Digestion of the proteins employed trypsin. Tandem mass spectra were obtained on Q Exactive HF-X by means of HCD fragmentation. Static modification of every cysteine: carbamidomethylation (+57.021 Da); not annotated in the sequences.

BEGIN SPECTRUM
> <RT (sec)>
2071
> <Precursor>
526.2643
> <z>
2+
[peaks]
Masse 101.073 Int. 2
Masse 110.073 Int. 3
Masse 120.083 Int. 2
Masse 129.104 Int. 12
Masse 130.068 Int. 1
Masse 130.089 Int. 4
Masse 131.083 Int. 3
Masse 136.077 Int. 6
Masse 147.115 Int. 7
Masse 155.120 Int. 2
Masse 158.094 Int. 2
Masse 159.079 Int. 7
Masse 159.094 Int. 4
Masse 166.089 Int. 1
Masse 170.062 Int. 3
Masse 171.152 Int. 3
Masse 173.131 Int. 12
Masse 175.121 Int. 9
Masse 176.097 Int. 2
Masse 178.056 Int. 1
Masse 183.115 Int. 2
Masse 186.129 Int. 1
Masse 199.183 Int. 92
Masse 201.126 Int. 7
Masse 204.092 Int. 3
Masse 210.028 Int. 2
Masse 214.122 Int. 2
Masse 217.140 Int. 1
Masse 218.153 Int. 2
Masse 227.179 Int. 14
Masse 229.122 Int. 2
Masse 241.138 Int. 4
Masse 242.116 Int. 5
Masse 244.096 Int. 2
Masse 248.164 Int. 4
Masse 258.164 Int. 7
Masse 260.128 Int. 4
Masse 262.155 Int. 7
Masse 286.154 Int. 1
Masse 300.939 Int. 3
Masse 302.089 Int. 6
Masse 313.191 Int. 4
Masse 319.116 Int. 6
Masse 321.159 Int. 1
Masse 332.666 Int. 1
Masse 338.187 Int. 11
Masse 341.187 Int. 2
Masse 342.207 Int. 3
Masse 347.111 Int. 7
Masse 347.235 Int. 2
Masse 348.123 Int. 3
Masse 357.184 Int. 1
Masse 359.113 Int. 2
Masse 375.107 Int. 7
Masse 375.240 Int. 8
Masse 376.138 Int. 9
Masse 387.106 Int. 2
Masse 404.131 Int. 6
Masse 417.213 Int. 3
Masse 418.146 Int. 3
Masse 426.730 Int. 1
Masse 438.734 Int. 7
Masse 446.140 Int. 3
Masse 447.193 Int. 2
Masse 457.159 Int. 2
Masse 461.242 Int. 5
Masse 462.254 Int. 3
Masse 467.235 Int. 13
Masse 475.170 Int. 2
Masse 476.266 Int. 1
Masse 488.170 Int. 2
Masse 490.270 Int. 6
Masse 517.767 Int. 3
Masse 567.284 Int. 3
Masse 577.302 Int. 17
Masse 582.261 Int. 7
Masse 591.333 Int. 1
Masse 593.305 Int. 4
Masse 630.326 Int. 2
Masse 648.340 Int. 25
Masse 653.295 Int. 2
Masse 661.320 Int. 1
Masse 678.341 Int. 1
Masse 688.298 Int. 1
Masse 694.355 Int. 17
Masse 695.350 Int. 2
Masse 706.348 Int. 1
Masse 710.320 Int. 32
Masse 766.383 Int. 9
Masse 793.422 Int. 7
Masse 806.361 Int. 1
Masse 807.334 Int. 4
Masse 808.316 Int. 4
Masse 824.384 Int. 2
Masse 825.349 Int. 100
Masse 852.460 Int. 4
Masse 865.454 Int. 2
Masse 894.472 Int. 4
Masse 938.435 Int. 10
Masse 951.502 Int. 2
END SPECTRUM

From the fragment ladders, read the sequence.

The neutral mass is 1050.514 Da for the 2+ precursor at m/z 526.2643.

y series from the C-terminal end, starting value H2O + H+ (19.018):
y1 175.121: +156.103 = R
y2 338.187: +163.066 = Y
y3 467.235: +129.048 = E
y4 582.261: +115.026 = D
y5 653.295: +71.034 = A
y6 710.320: +57.025 = G
y7 825.349: +115.029 = D
y8 938.435: +113.086 = L/I
Difference between MH+ and the last y ion: 113.09 = L/I

b series read N-terminus first; origin at a proton (1.007):
b2 227.179: +226.172 = maybe L/I + L/I
b3 342.207: +115.028 = D

For the matched peptide, LIDGADEYR, the calculated mass is 1050.498 Da. These steps cannot tell L from I.

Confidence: confident, 99%
Fragment matches: y1 at 175.12, y2 at 338.19, y3 at 467.24, y4 at 582.26, y5 at 653.30, y6 at 710.32, y7 at 825.35, y8 at 938.44, b2 at 227.18, b3 at 342.21, y1-17 at 158.09, y2-17 at 321.16, y7-18 at 807.33, y7-17 at 808.32, b6-18 at 567.28, a2 at 199.18, internal ID-28 at 201.13, internal ID at 229.12, internal DGA at 244.10, internal IDGA at 357.18, Imm-Y at 136.08
Likely also present: TGTVTMDVTK (2+, m/z 526.78): y1 at 147.12, b2 at 159.08, y2 at 248.16, b3 at 260.13, y3 at 347.24, y5 at 593.31, y6 at 694.36, y7 at 793.42, y8 at 894.47